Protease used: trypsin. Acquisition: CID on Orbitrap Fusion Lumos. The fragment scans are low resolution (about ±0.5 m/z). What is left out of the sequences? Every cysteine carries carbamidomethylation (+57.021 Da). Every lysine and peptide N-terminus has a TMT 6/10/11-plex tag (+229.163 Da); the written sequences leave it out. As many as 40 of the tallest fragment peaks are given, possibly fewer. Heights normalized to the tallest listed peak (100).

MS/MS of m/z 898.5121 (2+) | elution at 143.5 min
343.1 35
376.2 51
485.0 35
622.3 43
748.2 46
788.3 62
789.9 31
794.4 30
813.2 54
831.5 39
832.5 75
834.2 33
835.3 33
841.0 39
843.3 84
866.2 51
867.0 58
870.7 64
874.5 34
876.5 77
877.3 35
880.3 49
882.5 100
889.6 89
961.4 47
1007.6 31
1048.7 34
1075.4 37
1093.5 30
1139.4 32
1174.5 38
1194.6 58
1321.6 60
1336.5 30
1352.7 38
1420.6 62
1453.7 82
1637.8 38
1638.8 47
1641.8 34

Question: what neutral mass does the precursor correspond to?
From (m/z − 1.00728) × 2 we get 1795.010 Da.

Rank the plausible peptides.
* ITSATEENVFVK	confident

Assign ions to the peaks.
343.1: b1, 376.2: y1, 622.3: y3, 832.5: b6, 889.6: p-H2O++, 961.4: b7, 1075.4: b8, 1093.5: y7, 1174.5: b9, 1194.6: y8, 1321.6: b10, 1352.7: y10, 1420.6: b11, 1453.7: y11

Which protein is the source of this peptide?
Complement C5 (C5, P06684), residues 1569 to 1580; number of other genes with the same peptide: 1.

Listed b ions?
b1, b6, b7, b8, b9, b10 and b11.